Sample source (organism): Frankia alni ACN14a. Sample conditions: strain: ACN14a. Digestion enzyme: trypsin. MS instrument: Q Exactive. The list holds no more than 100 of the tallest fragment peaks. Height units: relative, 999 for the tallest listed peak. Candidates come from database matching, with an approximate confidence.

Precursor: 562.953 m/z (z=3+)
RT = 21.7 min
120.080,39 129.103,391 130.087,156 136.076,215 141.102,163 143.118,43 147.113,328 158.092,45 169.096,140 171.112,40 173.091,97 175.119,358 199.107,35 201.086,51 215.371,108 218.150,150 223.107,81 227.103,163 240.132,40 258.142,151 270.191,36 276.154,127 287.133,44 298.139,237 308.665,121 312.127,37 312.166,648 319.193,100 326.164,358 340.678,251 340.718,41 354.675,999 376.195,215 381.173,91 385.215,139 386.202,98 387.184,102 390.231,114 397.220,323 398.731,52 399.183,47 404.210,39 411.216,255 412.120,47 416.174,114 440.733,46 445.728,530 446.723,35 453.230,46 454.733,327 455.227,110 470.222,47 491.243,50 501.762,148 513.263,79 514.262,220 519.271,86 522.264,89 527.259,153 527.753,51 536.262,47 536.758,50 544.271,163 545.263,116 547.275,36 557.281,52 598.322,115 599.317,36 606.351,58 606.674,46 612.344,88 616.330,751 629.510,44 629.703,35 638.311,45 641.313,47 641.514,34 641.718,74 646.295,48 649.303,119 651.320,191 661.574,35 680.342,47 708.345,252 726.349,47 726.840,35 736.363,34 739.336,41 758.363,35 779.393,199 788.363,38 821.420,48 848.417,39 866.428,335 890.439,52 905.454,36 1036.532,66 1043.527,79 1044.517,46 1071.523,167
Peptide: LRDEHGLSYPEATAK, 99%
Theoretical neutral mass: 1685.8373 Da
Matched intensity: 62%
Cleavages seen: 13 of 14
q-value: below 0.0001
Protein match: Helicase C-terminal domain-containing protein (FRAAL0262, Q0RU06)
Protein positions: 471-485
Taxon: Frankia alni
Observed mass: 1685.837 Da
Identified fragments: y1-H2O 129.103, y1-NH3 130.087, Imm-Y 136.076, internal GL-CO 143.118, y1 147.113, internal GL 171.112, internal AT 173.091, internal PE-CO 199.107, internal EA 201.086, y2 218.150, internal PE 227.103, internal GLS-H2O 240.132, internal GLS 258.142, b2 270.191, internal PEA 298.139, y6++ 308.665, y3 319.193, b5++ 326.164, b6++ 354.675, b3 385.215, y4 390.231, b7++ 411.216, b8-H2O++ 445.728, b8++ 454.733, internal PEATA 470.222, b4 514.262, y5 519.271, b9-H2O++ 527.259, b9-NH3++ 527.753, b9++ 536.262, parent-NH3+++ 557.281, y6-H2O 598.322, y6 616.330, b11++ 649.303, b5 651.320, a6 680.342, b6 708.345, b13-H2O++ 726.349, b13-NH3++ 726.840, y7 779.393, b7 821.420, y8-H2O 848.417, y8 866.428, b8-H2O 890.439, y10 1036.532, a9 1043.527, b9 1071.523